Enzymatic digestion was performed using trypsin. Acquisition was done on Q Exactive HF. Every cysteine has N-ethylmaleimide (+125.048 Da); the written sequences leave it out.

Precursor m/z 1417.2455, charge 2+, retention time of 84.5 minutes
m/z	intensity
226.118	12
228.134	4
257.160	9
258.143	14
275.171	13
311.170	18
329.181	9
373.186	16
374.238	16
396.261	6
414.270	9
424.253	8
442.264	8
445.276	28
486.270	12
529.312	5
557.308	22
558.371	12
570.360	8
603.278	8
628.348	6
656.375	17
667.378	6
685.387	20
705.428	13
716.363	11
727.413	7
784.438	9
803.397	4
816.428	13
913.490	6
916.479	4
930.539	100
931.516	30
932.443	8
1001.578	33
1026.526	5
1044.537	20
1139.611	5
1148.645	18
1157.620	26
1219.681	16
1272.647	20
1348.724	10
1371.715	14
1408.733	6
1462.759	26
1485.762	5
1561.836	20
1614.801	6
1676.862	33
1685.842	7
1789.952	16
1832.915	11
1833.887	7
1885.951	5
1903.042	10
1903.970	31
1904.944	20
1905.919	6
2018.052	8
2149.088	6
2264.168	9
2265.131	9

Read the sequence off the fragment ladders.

Given a precursor m/z of 1417.2455 and a charge of 2+, the neutral mass equals 2832.476 Da.

Start at 19.018 (water plus a proton) and follow the y series from the C-terminus:
y2 275.171: +256.153 = possibly K + Q
y3 374.238: +99.067 = V
y4 445.276: +71.038 = A
y6 705.428: +260.152 = possibly F + L/I
y8 930.539: +225.111 = possibly P + Q
y9 1001.578: +71.039 = A
y10 1148.645: +147.067 = F
y11 1219.681: +71.036 = A
y12 1348.724: +129.043 = E
y13 1462.759: +114.035 = N
y14 1561.836: +99.077 = V
y15 1676.862: +115.026 = D
y16 1789.952: +113.090 = L/I
y17 1903.042: +113.090 = L/I
y18 2018.052: +115.010 = D
y19 2149.088: +131.036 = M
Gap from the last y ion to MH+: 684.40 = an unassigned stretch

The b ions, taken from the N-terminus, build up from a proton (1.007):
b? 329.181: +328.174 = an unassigned stretch
b? 442.264: +113.083 = L/I
b? 570.360: +128.096 = K
b? 685.387: +115.027 = D
b? 816.428: +131.041 = M
b? 1044.537: +228.109 = possibly D + L/I, or E + V, or M + P
b? 1157.620: +113.083 = L/I
b? 1272.647: +115.027 = D
b? 1371.715: +99.068 = V
b? 1485.762: +114.047 = N
b? 1614.801: +129.039 = E
b? 1685.842: +71.041 = A
b? 1832.915: +147.073 = F

That gives [328.174]LKDMDLLDVNEAFA[225.111][260.152]AV[256.153]; these steps do not settle the rest. L is written for L/I.

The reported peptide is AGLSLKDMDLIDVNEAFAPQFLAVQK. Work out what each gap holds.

328.174: AGLS, 328.175 by calculation
225.111: PQ, 225.111 by calculation
260.152: FL, 260.152 by calculation
256.153: QK, 256.154 by calculation
The peptide's calculated mass is 2832.473 Da.

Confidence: 0.99
Labelled peaks: internal-PQ = 226.118, internal-VQ = 228.134, y2-H2O = 257.160, y2-NH3 = 258.143, y2 = 275.171, b4-H2O = 311.170, b4 = 329.181, internal-PQF = 373.186, y3 = 374.238, a5 = 414.270, b5-H2O = 424.253, b5 = 442.264, y4 = 445.276, internal-PQFL = 486.270, internal-PQFLA = 557.308, b6 = 570.360, internal-PQFLAV = 656.375, b7-H2O = 667.378, b7 = 685.387, y6 = 705.428, b8 = 816.428, y8 = 930.539, y9 = 1001.578, b10-H2O = 1026.526, b10 = 1044.537, b11-H2O = 1139.611, y10 = 1148.645, b11 = 1157.620, y11 = 1219.681, b12 = 1272.647, y12 = 1348.724, b13 = 1371.715, precursor-NH3 2+ = 1408.733, y13 = 1462.759, b14 = 1485.762, y14 = 1561.836, b15 = 1614.801, y15 = 1676.862, b16 = 1685.842, y16 = 1789.952, b17 = 1832.915, y17 = 1903.042, y18 = 2018.052, y19 = 2149.088